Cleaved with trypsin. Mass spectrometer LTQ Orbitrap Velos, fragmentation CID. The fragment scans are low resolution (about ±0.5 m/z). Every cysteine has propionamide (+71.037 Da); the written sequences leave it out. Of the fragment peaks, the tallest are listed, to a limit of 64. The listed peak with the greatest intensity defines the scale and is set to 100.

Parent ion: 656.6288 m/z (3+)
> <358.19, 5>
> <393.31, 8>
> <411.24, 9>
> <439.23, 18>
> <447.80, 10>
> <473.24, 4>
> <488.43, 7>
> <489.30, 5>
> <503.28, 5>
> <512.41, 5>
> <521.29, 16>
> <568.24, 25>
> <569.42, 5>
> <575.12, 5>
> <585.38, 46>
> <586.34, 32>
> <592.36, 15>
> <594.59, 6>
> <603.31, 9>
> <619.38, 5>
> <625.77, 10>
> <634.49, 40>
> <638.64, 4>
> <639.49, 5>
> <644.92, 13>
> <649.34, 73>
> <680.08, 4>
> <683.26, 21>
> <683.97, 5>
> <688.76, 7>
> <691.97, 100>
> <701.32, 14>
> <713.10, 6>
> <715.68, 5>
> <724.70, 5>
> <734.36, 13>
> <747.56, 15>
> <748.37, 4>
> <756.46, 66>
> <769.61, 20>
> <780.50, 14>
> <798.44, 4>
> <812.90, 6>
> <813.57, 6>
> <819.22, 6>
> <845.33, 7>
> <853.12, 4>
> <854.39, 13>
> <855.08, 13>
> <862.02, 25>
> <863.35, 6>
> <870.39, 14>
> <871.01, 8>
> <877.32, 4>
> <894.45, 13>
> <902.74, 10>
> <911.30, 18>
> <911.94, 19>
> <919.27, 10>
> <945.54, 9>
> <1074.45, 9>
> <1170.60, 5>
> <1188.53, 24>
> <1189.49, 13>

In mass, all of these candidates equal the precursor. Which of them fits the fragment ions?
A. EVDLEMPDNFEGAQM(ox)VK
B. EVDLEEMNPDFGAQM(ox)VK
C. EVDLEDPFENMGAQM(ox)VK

C. Matched b and y ion counts: 9 for A, 11 for B and 21 for C.

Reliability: 99%
Assignments:
y3 +M(ox)VK: 393.31
y4 +Q: 521.29
y5 +A: 592.36
y6 +G: 649.34
y8 +NM: 894.45
y8^2: 447.80
y9^2 +E: 512.41
y10 +F: 1170.60
y11^2 +P: 634.49
y12^2 +D: 691.97
y13^2 +E: 756.46
y14^2 +L: 812.90
y15^2 +D: 870.39
b6: 701.32
b7 +P: 798.44
b8 +F: 945.54
b8^2: 473.24
b9 +E: 1074.45
b10 +N: 1188.53
b12^2 +MG: 688.76
y13-18^2: 747.56
b5-18: 568.24
b6-18: 683.26
b5-18+i: 569.42
b10+i: 1189.49